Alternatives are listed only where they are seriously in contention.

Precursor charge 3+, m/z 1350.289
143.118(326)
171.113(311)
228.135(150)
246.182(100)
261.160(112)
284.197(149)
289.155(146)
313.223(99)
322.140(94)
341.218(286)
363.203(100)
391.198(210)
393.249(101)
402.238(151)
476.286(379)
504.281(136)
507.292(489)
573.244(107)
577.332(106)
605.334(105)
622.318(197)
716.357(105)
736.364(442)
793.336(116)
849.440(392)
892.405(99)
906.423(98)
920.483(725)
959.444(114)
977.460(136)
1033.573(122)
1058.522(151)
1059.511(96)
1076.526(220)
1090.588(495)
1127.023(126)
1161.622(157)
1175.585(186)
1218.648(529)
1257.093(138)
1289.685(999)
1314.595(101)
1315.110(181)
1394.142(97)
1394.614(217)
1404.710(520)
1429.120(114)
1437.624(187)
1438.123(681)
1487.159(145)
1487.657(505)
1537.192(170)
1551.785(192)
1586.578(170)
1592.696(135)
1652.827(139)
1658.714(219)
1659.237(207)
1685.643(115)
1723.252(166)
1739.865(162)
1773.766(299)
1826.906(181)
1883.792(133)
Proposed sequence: GILGYTEDQVVSCDFNSNSYSSTFDAGASIALNDNFVK
Match probability: 90%
Modifications: none
Chemical formula: C176H262N44O64S
Calculated monoisotopic mass: 4047.8320 Da
Backbone bonds with an ion: 16 of 37
Species: Rattus norvegicus
Fragment matches: 143.118 is a(2); 171.113 is b(2); 246.182 is y(2); 284.197 is b(3); 313.223 is a(4); 322.140 is int(GYT); 341.218 is b(4); 393.249 is y(3); 476.286 is a(5); 504.281 is b(5); 507.292 is y(4); 577.332 is a(6); 605.334 is b(6); 622.318 is y(5); 716.357 is b(7)-H2O; 736.364 is y(6); 849.440 is y(7); 920.483 is y(8); 959.444 is b(9)-H2O; 977.460 is b(9); 1033.573 is y(9); 1058.522 is b(10)-H2O; 1059.511 is b(10)-NH3; 1076.526 is b(10); 1175.585 is b(11); 1429.120 is y(27)-NH3^2; 1437.624 is y(27)^2; 1487.159 is y(28)^2

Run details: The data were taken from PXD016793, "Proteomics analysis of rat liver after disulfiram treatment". Sample origin: Rattus norvegicus. The study asks how long-term dietary disulfiram changes the liver proteome in relation to its anti-obesity effects. Male Sprague-Dawley rats were fed standard diet alone or supplemented with a low or high dose of disulfiram for 12 weeks (8 per group). Livers were analysed by label-free proteomics. The sample: strain: Sprague-Dawley; material: liver; treatment: none (standard diet alone); dose: 0 mg/kg body weight; medium: standard diet; time: 12 weeks. The sample was digested using trypsin. Instrument and fragmentation method: Q Exactive, HCD.